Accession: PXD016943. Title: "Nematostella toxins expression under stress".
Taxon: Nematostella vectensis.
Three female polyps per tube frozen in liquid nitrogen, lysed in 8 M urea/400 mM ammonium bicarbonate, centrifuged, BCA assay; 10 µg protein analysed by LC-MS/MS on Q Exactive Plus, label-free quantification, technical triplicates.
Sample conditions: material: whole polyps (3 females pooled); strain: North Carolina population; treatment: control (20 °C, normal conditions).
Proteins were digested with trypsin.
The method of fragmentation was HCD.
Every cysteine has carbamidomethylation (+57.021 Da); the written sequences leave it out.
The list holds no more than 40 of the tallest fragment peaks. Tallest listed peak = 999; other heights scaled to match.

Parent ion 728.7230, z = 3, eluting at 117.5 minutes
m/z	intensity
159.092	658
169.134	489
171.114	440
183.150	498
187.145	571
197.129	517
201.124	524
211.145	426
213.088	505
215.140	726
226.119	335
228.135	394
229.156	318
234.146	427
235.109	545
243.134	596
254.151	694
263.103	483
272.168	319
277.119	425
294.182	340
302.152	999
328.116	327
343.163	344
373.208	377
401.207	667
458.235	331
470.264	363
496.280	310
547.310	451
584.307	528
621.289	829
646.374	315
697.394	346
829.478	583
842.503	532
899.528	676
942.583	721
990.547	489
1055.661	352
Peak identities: 234.146 y(2) +SK | 547.310 y(5) +EAL | 646.374 y(6) +V | 842.503 y(8) +PV | 899.528 y(9) +G | 171.114 b(2) +IG | 228.135 b(3) +G | 343.163 b(4) +D | 584.307 b(7) +VAA | 697.394 b(8) +L | 201.124 y(4)-NH3 2+ | 254.151 internal GPV | 401.207 internal EALS | 496.280 internal PVVEA
ID: IGGDVAALVAGSNCGPVVEALSK (prob. 0.90)
Elemental formula: C93H158N26O32S
Cleavages seen: 10 of 22
Protein: Electron transfer flavoprotein subunit alpha (NEMVEDRAFT_v1g181047, A7RR94)
Protein positions: 54-76